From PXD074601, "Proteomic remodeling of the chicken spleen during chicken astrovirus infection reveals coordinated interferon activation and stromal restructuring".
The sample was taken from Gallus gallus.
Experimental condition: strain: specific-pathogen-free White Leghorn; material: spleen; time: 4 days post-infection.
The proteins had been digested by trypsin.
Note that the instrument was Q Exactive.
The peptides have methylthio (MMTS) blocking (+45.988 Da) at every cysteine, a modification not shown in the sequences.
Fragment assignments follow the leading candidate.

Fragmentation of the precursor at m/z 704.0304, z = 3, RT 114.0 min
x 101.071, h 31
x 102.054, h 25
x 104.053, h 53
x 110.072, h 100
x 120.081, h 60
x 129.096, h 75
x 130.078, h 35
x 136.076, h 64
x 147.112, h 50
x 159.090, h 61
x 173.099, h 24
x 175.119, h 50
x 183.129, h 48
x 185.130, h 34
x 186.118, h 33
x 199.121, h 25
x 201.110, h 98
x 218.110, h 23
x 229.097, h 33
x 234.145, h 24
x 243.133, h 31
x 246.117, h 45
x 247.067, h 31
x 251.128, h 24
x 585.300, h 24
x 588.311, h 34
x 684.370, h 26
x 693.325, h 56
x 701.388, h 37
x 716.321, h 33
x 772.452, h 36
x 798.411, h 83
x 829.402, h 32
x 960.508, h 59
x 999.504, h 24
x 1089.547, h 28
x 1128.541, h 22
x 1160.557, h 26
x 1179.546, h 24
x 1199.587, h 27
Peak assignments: 102.054 a1 | 110.072 Imm-H | 147.112 y1 | 234.145 y2 | 585.300 b5 | 684.370 b6 | 716.321 y6 | 798.411 b7 | 829.402 y7 | 999.504 y9 | 1128.541 y10 | 1199.587 y11
Putative peptide: ERVEAVNLAEGIIHDTESK [0.99]
Modified residues: none
Monoisotopic mass: 2109.0702 Da
Explained intensity: 29%
Bond coverage: 10 of 18
From protein: Stress-70 protein, mitochondrial (HSPA9, Q5ZM98)
Location: 579-597
Protein's organism: Gallus gallus